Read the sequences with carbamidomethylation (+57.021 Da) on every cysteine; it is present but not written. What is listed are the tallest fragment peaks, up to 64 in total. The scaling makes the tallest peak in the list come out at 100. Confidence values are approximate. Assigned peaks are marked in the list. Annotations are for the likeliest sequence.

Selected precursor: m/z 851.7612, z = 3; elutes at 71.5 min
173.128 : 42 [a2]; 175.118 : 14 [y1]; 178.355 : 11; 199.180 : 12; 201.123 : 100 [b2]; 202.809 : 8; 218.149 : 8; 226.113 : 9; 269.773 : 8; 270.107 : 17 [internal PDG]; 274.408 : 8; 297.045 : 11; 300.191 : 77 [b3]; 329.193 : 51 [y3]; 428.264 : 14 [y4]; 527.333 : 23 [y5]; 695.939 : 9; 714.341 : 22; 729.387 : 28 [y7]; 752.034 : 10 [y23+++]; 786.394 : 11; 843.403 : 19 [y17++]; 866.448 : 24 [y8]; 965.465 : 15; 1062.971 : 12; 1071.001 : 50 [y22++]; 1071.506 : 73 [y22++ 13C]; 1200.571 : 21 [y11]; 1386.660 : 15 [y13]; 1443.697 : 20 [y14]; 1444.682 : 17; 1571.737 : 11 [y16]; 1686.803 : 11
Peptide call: TVVLPDGSVNGAGSVNGYHSDVVPGR
Probability: 99%
Other contenders: none close
Theoretical neutral mass: 2552.2619 Da
Bond coverage: 14 of 25
Observed mass: 2552.262 Da
Order taken from the database: T1-V2, P5-V9, G11-A12, S14-V15, N16-Y18, S20-D21, P24-G25

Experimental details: Sample: Arabidopsis thaliana. Protein cleavage by trypsin.